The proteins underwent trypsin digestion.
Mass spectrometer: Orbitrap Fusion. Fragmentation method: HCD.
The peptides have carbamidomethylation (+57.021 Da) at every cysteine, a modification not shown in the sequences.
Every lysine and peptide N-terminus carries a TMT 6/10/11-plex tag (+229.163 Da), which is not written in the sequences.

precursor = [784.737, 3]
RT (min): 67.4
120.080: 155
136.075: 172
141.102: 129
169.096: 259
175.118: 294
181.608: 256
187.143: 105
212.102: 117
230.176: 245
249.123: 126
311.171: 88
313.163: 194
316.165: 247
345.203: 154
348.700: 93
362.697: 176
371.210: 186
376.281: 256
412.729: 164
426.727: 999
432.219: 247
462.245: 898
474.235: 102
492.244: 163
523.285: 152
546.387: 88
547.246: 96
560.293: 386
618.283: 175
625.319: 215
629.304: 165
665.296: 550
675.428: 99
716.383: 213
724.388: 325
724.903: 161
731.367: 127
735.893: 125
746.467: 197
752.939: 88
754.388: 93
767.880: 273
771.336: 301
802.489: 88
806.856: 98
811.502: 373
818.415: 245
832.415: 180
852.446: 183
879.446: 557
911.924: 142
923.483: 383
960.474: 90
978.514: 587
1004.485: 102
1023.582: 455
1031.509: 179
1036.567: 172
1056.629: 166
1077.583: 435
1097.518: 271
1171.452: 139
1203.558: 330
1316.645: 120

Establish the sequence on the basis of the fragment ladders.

A precursor at m/z 784.737 with charge 3+ means a neutral mass of 2351.189 Da.

y series | from C-terminus | start H2O + H+ (19.018):
y1 175.118: +156.100 = R
y3 432.219: +257.101 = possibly A + W, or C(+57.02) + P, or E + Q (order not shown)
y4 547.246: +115.027 = D
y5 618.283: +71.037 = A
y6 731.367: +113.084 = L/I
y7 832.415: +101.048 = T
y8 960.474: +128.059 = Q
y9 1031.509: +71.035 = A
y11 1203.558: +172.049 = possibly D + G (order not shown)
y12 1316.645: +113.087 = L/I
The whole peptide (MH+) lies 1035.55 above the last y ion, matching residues left unassigned

Beginning at a proton (1.007), read the b ions from the N-terminus:
b? 625.319: +624.312 = residues left unassigned
b? 724.388: +99.069 = V
b? 852.446: +128.058 = Q
b? 923.483: +71.037 = A
b? 1036.567: +113.084 = L/I

Reading, N- to C-terminus: {624.312}VQALL{172.049}AQTLAD{257.101}R (unresolved stretches are given as masses). L stands for leucine or isoleucine, which have the same mass.

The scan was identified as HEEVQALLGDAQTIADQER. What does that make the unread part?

[+229.1629]-HEE accounts for the 624.312 gap (calc. 624.307).
GD accounts for the 172.049 gap (calc. 172.048).
QE accounts for the 257.101 gap (calc. 257.101).
Whole peptide: calculated 2351.192 Da, measured 2351.189.

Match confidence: highly likely
Fragment ions: [(175.118, "y1"), (313.163, "b3++"), (362.697, "b4++"), (426.727, "b5++"), (432.219, "y3"), (462.245, "b6++"), (547.246, "y4"), (618.283, "y5"), (625.319, "b3"), (724.388, "b4"), (731.367, "y6"), (832.415, "y7"), (852.446, "b5"), (923.483, "b6"), (960.474, "y8"), (1031.509, "y9"), (1036.567, "b7"), (1203.558, "y11"), (1316.645, "y12")]